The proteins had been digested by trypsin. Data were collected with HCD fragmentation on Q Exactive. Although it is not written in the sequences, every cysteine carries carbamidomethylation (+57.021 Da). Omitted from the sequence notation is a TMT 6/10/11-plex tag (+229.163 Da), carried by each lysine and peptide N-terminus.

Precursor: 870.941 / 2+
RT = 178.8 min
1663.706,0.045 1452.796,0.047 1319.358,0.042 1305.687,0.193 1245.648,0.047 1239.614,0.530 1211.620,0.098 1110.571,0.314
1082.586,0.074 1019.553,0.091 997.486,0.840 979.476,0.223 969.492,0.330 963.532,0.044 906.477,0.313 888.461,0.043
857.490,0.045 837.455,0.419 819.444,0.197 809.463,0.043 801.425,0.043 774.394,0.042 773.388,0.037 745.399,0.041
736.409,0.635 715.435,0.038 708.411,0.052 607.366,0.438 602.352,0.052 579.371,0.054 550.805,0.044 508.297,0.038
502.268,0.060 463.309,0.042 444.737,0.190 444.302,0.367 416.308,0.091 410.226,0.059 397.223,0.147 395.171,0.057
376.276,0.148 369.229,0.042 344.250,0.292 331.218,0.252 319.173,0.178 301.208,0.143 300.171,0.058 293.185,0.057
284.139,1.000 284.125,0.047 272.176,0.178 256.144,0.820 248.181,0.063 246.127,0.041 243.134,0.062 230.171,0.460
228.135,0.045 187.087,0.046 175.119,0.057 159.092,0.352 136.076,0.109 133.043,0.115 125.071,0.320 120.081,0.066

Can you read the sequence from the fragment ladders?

The precursor has m/z 870.941 and charge 2+, which gives a neutral mass of 1739.867 Da.

b ladder, starting at 1.007 for a proton, read from the N-terminus:
b1 331.218: +330.211 = T with the terminal +229.16
b2 444.302: +113.084 = L/I
b3 607.366: +163.064 = Y
b4 736.409: +129.043 = E
b5 837.455: +101.046 = T
b6 997.486: +160.031 = C(+57.02)
b7 1110.571: +113.085 = L/I
b8 1239.614: +129.043 = E
What remains between the final b ion and the whole peptide (MH+, less water)? 483.25 = an open gap

Partial sequence: TLYETCLE[483.25]. I and L are not distinguished.

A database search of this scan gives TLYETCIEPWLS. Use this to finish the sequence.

Gap 483.25 -> PWLS (483.248)
The whole peptide comes to 1739.864 Da, against 1739.867 measured.

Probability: 0.99
Annotation: 284.139 internal PW; 997.486 b6; 256.144 internal PW-CO; 736.409 b4; 1239.614 b8; 230.171 intact tag; 607.366 b3; 837.455 b5; 444.302 b2; 159.092 imm W; 969.492 a6; 1110.571 b7; 331.218 b1; 979.476 b6-H2O; 819.444 b5-H2O; 272.176 internal WL-CO; 397.223 internal PWL; 133.043 imm C(cam); 136.076 imm Y; 1211.620 a8; 416.308 a2; 243.134 internal IE; 502.268 y4; 300.171 internal WL; 579.371 a3; 708.411 a4; 809.463 a5